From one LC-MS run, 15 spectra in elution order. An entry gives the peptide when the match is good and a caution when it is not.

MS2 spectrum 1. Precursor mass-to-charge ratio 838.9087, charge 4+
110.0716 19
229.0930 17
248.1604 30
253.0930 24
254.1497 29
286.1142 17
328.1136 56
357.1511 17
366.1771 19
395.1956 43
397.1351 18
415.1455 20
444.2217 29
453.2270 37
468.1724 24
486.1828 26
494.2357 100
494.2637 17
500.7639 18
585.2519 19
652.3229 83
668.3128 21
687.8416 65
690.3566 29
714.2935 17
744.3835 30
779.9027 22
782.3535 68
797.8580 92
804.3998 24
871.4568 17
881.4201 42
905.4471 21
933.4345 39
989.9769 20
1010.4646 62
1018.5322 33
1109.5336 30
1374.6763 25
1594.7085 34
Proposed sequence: HDIQPVNTINNGAIASIPDDSAVEVNC[+71.0371]VM[+15.9949]TK, very likely, 90%
Organism: Bacillus subtilis; Observed mass: 3351.606 Da
Interpreted peaks: 248.1604: y2; 395.1956: y3; 494.2637: y4; 668.3128: y5; 782.3535: y6; 881.4201: y7; 1010.4646: y8; 1109.5336: y9; 1594.7085: y14; 797.8580: y14++; 933.4345: y17++; 989.9769: y18++; 253.0930: b2; 366.1771: b3; 494.2357: b4; 690.3566: b6; 804.3998: b7; 905.4471: b8; 453.2270: b8++; 1018.5322: b9; 652.3229: b12++; 1374.6763: b13; 687.8416: b13++; 744.3835: b14++; 779.9027: b15++; 444.2217: b8-H2O++; 500.7639: b9-H2O++; 229.0930: internal NN; 286.1142: internal NNG; 328.1136: internal PDD; 357.1511: internal NNGA; 415.1455: internal PDDS; 486.1828: internal PDDSA; 585.2519: internal PDDSAV; 110.0716: Imm-H

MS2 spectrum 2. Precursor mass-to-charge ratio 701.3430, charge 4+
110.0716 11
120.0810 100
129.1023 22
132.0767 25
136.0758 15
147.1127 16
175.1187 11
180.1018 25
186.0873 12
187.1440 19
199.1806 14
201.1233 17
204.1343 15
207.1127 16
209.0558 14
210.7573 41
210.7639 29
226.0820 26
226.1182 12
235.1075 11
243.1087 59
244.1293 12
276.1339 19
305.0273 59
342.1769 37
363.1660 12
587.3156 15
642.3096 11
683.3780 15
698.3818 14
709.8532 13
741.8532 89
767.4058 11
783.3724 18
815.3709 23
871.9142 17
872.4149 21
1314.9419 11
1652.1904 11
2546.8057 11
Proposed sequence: NQVLSGVSFQLM(+15.99)PGEVHALM(+15.99)GENGAGK, very likely, 90%
Mass error: -1.7 ppm; Share of listed intensity explained: 65%; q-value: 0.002; Organism: Bacillus subtilis; Observed mass: 2801.343 Da
Interpreted peaks: 147.1127: y1; 204.1343: y2; 741.8532: y15++; 815.3709: y16++; 871.9142: y17++; 783.3724: y23+++; 243.1087: b2; 342.1769: b3; 698.3818: b7; 129.1023: y1-H2O; 709.8532: y15-CH4SO++; 226.0820: b2-NH3; 767.4058: b8-H2O; 186.0873: internal GAG; 201.1233: internal LS; 207.1127: internal SF-CO; 226.1182: internal SGV-H2O; 235.1075: internal SF; 244.1293: internal SGV; 276.1339: internal FQ; 363.1660: internal SFQ; 110.0716: Imm-H; 120.0810: Imm-F; 872.4149: y17++ iso1

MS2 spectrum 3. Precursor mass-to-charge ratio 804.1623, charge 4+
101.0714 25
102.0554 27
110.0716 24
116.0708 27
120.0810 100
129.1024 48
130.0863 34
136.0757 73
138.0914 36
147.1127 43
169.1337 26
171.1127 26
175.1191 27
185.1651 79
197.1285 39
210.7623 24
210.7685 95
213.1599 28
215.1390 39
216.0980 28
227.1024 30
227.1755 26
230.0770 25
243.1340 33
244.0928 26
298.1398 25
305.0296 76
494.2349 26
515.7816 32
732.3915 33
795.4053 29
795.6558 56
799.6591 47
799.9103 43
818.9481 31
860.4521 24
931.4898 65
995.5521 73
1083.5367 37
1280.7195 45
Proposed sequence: LVDKFEQAVNDGDQDQIATLLTPVNDNLK, toss-up, 60%
Observed mass: 3212.620 Da
Interpreted peaks: 147.1127: y1; 213.1599: b2; 732.3915: b6; 860.4521: b7; 931.4898: b8; 515.7816: b9++; 129.1024: y1-H2O; 130.0863: y1-NH3; 995.5521: y9-H2O; 1280.7195: y12-H2O; 818.9481: y15-H2O++; 1083.5367: y20-H2O++; 185.1651: a2; 799.6591: parent-H2O++++; 799.9103: parent-NH3++++; 169.1337: internal PV-CO; 171.1127: internal AV; 197.1285: internal PV; 215.1390: internal TL; 216.0980: internal DQ-CO; 227.1755: internal LL; 230.0770: internal ND; 244.0928: internal DQ; 101.0714: Imm-Q; 102.0554: Imm-E; 120.0810: Imm-F

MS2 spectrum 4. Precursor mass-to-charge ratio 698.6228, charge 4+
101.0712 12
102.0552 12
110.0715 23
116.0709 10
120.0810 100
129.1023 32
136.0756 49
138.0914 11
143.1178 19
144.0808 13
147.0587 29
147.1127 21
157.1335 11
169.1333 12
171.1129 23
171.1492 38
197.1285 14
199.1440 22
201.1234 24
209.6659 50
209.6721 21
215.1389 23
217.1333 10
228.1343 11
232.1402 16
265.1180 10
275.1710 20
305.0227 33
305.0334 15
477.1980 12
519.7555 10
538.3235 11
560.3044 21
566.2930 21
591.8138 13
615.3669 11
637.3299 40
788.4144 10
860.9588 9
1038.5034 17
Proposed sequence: VVENAKPLPVVTYTEIC[+71.0371]NLAYQGAK, very likely, 90%
Organism: Bacillus subtilis; Observed mass: 2790.462 Da
Interpreted peaks: 147.1127: y1; 275.1710: y3; 138.0914: y3++; 566.2930: y5; 637.3299: y6; 1038.5034: y9; 519.7555: y9++; 199.1440: b2; 129.1023: y1-H2O; 201.1234: y2-NH3; 615.3669: b12-H2O++; 171.1492: a2; 560.3044: internal PVVTY; 101.0712: Imm-Q; 102.0552: Imm-E; 136.0756: Imm-Y

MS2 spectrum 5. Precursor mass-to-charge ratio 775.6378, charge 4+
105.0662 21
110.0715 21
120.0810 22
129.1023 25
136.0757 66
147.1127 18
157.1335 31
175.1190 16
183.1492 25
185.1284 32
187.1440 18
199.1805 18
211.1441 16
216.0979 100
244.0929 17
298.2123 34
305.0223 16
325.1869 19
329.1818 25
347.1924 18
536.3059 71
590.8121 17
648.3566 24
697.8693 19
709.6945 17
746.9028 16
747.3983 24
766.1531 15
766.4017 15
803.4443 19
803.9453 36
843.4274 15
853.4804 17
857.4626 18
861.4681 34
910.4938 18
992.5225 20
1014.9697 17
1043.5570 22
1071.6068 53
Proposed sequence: SQLTMTEIHVLSC[+71.0371]VGDNEPINVTSIAEK, very likely, 90%
Organism: Bacillus subtilis; Observed mass: 3098.522 Da
Interpreted peaks: 147.1127: y1; 347.1924: y3; 648.3566: y6; 861.4681: y8; 1071.6068: y10; 536.3059: y10++; 216.0979: b2; 329.1818: b3; 1014.9697: b18++; 129.1023: y1-H2O; 325.1869: internal PIN; 110.0715: Imm-H

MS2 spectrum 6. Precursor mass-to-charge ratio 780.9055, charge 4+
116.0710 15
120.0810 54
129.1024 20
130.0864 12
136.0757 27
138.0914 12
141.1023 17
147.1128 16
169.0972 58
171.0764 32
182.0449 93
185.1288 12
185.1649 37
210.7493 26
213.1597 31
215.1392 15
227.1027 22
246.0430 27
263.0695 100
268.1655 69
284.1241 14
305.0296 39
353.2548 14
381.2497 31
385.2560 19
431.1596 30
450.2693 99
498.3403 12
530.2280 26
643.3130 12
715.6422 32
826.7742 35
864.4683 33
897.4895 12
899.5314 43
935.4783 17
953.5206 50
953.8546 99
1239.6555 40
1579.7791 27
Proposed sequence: DM[+15.9949]PAVLPEGLVIGC[+71.0371]IPEREDPRDALISK, very likely, 90%
Organism: Bacillus subtilis; Observed mass: 3119.593 Da
Interpreted peaks: 147.1128: y1; 268.1655: y7+++; 899.5314: y8; 450.2693: y8++; 935.4783: y16++; 1239.6555: y22++; 826.7742: y22+++; 864.4683: y23+++; 897.4895: y24+++; 953.5206: y26+++; 263.0695: b2; 431.1596: b4; 530.2280: b5; 643.3130: b6; 129.1024: y1-H2O; 130.0864: y1-NH3; 141.1023: internal PA-CO; 169.0972: internal PA; 185.1288: internal AL; 185.1649: internal VL-CO; 213.1597: internal VL; 227.1027: internal PE; 284.1241: internal PEG; 381.2497: internal PAVL; 953.8546: y26+++ iso1

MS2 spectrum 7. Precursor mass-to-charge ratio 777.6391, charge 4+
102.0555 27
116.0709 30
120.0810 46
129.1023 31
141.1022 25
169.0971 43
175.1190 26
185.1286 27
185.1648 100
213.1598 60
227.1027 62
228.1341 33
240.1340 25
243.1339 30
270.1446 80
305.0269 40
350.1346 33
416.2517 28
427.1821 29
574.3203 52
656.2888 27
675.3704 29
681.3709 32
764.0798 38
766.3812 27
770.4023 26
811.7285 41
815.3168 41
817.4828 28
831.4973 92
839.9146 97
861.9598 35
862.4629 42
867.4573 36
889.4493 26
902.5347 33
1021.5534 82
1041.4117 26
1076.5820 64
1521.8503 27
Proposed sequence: LVSFDIPATEEQVFTTSM(+15.99)ATAQHIAQQK, toss-up, 60%
Observed mass: 3106.527 Da
Interpreted peaks: 766.3812: y14++; 839.9146: y15++; 889.4493: y16++; 811.7285: y22+++; 213.1598: b2; 675.3704: b6; 129.1023: y1-H2O; 185.1648: a2; 270.1446: internal PAT; 350.1346: internal SFD; 656.2888: internal PATEEQ; 102.0555: Imm-E; 120.0810: Imm-F

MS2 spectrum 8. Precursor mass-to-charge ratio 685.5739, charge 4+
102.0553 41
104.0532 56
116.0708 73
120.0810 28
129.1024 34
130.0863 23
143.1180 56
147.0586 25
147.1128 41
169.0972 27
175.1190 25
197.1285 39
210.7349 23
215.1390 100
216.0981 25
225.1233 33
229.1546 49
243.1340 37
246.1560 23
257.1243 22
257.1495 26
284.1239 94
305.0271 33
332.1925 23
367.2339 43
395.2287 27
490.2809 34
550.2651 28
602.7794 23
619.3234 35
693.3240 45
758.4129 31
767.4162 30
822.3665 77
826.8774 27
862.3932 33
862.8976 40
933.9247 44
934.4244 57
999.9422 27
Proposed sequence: ELGIAANAM[+15.9949]EALC[+71.0371]DQKDEMEMIAR, very likely, 90%
Organism: Bacillus subtilis; Observed mass: 2738.266 Da
Interpreted peaks: 175.1190: y1; 246.1560: y2; 490.2809: y4; 619.3234: y5; 826.8774: y13++; 862.3932: y14++; 243.1340: b2; 225.1233: b2-H2O; 395.2287: b4-H2O; 102.0553: a1; 215.1390: a2; 257.1243: internal AAN; 104.0532: Imm-M; 862.8976: y14++ iso1

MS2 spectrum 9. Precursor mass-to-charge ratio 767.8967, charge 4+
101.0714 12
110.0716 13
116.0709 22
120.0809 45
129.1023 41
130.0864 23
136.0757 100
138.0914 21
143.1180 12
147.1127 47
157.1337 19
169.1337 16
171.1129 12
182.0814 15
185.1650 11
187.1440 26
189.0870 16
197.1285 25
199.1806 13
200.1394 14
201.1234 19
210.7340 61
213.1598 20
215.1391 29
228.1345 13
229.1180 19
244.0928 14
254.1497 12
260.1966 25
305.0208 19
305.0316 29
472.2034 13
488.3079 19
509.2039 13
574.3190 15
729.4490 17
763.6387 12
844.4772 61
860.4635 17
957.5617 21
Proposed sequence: STLM[+15.9949]NIIGC[+71.0371]LDRPTSGTYTLDQIDILK, very likely, 90%
Organism: Bacillus subtilis; Observed mass: 3067.558 Da
Interpreted peaks: 147.1127: y1; 260.1966: y2; 187.1440: y3++; 488.3079: y4; 729.4490: y6; 844.4772: y7; 957.5617: y8; 189.0870: b2; 129.1023: y1-H2O; 130.0864: y1-NH3; 763.6387: parent-NH3++++; 472.2034: internal DQID; 101.0714: Imm-Q; 136.0757: Imm-Y

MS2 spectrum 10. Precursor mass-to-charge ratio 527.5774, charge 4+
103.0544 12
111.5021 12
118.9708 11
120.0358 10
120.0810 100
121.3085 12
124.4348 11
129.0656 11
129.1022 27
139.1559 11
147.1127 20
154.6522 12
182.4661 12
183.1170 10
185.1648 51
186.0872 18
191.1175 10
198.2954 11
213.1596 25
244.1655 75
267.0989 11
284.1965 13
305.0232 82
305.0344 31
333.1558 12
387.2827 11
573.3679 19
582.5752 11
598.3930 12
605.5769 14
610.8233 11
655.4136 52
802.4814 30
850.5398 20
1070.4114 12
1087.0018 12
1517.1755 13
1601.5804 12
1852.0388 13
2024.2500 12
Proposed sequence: VLALKPDLIVTAAFGQILPK, very likely, 90%
Mass error: -0.5 ppm; Share of listed intensity explained: 55%; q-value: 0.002; Organism: Bacillus subtilis; Observed mass: 2106.280 Da
Interpreted peaks: 147.1127: y1; 244.1655: y2; 598.3930: y5; 655.4136: y6; 802.4814: y7; 213.1596: b2; 284.1965: b3; 850.5398: b8; 129.1022: y1-H2O; 573.3679: b11-H2O++; 185.1648: a2; 186.0872: internal GQ; 333.1558: internal FGQ; 120.0810: Imm-F

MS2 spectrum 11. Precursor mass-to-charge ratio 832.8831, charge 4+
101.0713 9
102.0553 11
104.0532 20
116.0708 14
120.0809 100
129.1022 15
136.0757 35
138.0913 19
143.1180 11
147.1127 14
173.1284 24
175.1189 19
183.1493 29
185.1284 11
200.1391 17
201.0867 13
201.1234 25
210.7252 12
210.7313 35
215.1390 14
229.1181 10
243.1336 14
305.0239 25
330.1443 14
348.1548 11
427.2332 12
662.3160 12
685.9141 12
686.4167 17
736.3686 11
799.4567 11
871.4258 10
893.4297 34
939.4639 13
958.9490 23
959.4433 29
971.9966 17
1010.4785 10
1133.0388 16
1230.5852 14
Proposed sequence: EAFEAC[+71.0371]M[+15.9949]PIFSLMGENIQYQGPAGSGQHTK, long shot, 30% or EAFEAC[+71.0371]MPIFSLM[+15.9949]GENIQYQGPAGSGQHTK, long shot, 30%
The site of the modification is ambiguous.
Observed mass: 3327.503 Da
Interpreted peaks under the best match: 147.1127: y1; 939.4639: y10; 1230.5852: y12; 736.3686: y14++; 201.0867: b2; 348.1548: b3; 129.1022: y1-H2O; 116.0708: y2-NH3++; 330.1443: b3-H2O; 102.0553: a1; 101.0713: Imm-Q; 104.0532: Imm-M; 120.0809: Imm-F; 136.0757: Imm-Y

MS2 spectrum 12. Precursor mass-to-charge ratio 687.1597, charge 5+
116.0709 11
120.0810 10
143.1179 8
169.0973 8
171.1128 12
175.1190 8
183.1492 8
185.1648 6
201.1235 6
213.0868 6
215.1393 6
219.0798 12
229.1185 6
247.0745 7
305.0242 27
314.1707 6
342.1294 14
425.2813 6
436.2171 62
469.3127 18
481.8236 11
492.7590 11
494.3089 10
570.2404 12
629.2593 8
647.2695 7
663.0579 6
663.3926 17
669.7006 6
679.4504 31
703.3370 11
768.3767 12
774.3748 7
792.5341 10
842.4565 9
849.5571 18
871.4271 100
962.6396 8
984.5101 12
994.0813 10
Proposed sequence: KLNIPIIGIVDTNC[+71.0371]DPDEIDVVIPANDDAIR, very likely, 90%
Organism: Bacillus subtilis; Observed mass: 3430.762 Da
Interpreted peaks: 175.1190: y1; 703.3370: y6; 774.3748: y7; 871.4271: y8; 436.2171: y8++; 984.5101: y9; 492.7590: y9++; 469.3127: b4; 679.4504: b6; 792.5341: b7; 849.5571: b8; 425.2813: b8++; 962.6396: b9; 481.8236: b9++; 143.1179: internal IG-CO; 169.0973: internal PA; 171.1128: internal IG; 201.1235: internal ID-CO; 213.0868: internal DP; 229.1185: internal ID; 314.1707: internal DVV; 342.1294: internal PDE; 570.2404: internal PDEID

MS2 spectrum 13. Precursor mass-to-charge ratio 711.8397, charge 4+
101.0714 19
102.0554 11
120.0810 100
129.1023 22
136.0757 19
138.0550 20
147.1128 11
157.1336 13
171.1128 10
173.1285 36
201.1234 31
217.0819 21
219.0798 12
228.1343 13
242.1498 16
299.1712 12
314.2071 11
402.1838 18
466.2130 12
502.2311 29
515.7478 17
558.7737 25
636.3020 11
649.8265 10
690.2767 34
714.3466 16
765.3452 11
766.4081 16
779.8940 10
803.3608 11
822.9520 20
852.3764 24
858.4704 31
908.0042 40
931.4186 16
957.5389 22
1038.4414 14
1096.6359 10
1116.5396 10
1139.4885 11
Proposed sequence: M(+15.99)FAKPAPEDIISELFTDASEDLM(+15.99)NK, very likely, 90%
Mass error: +1.8 ppm; Share of listed intensity explained: 41%; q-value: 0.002; Organism: Bacillus subtilis; Observed mass: 2843.330 Da
Interpreted peaks: 147.1128: y1; 636.3020: y5; 765.3452: y6; 852.3764: y7; 1038.4414: y9; 1139.4885: y10; 502.2311: b9++; 1116.5396: b10; 558.7737: b10++; 779.8940: b14++; 129.1023: y1-H2O; 649.8265: b12-H2O++; 714.3466: b13-H2O++; 314.2071: internal IIS; 102.0554: Imm-E; 120.0810: Imm-F

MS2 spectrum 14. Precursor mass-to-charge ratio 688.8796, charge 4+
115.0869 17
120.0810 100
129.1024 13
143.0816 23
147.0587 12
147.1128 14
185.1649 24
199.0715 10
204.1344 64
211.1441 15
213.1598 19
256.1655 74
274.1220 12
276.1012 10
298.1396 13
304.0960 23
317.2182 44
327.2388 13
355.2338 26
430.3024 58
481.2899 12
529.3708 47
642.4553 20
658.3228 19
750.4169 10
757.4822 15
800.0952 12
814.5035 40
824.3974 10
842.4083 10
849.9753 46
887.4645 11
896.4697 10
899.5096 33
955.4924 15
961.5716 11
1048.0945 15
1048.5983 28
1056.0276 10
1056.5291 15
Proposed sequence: AAIVC[+71.0371]EPSLVSLAHELSFGDLVLLGK, very likely, 90%
Organism: Bacillus subtilis; Observed mass: 2751.489 Da
Interpreted peaks: 147.1128: y1; 204.1344: y2; 317.2182: y3; 430.3024: y4; 529.3708: y5; 642.4553: y6; 757.4822: y7; 814.5035: y8; 961.5716: y9; 481.2899: y9++; 1048.5983: y10; 849.9753: y16++; 899.5096: y17++; 1048.0945: y20++; 800.0952: y22+++; 143.0816: b2; 256.1655: b3; 355.2338: b4; 658.3228: b6; 842.4083: b8; 955.4924: b9; 896.4697: b17++; 1056.0276: b20++; 129.1024: y1-H2O; 824.3974: b8-H2O; 887.4645: b17-H2O++; 115.0869: a2; 327.2388: a4; 185.1649: internal IV-CO; 213.1598: internal IV; 274.1220: internal VC[+71.0371]; 276.1012: internal C[+71.0371]E-CO; 304.0960: internal C[+71.0371]E; 120.0810: Imm-F; 1056.5291: b20++ iso1

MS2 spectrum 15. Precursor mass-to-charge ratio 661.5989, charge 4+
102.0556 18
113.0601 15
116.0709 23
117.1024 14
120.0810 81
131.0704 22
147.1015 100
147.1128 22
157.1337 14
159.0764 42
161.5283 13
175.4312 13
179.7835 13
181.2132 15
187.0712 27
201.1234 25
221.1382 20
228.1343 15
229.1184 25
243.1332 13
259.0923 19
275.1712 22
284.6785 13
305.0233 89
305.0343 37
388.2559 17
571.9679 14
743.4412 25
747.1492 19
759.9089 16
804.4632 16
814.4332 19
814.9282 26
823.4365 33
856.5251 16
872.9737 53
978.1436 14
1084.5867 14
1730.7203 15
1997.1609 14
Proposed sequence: DAIDIEEIVQFFHTEIGGQLIGAK, very likely, 90%
Mass error: +2.8 ppm; Share of listed intensity explained: 49%; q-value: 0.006; Organism: Bacillus subtilis; Observed mass: 2642.366 Da
Interpreted peaks: 147.1128: y1; 275.1712: y3; 388.2559: y4; 743.4412: y8; 856.5251: y9; 823.4365: y15++; 872.9737: y16++; 187.0712: b2; 201.1234: y2-NH3; 814.4332: y15-H2O++; 814.9282: y15-NH3++; 159.0764: a2; 228.1343: internal VQ; 229.1184: internal ID; 243.1332: internal IE; 259.0923: internal EE; 102.0556: Imm-E; 120.0810: Imm-F

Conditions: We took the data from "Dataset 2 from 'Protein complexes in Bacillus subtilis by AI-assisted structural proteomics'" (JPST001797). Origin (species): Bacillus subtilis subsp. subtilis str. 168. In-cell DSSO crosslinking, lysis, insoluble debris fraction, tryptic digestion, SCX enrichment/fractionation then peptide SEC; LC-MS/MS on Q Exactive HF with Ultimate 3000 UHPLC. Conditions of this sample: strain: 168; material: cell debris (insoluble fraction); treatment: in-cell crosslinking with DSSO; fraction: SCX 3, SEC 6. The sample was digested using trypsin. MS used: Q Exactive HF.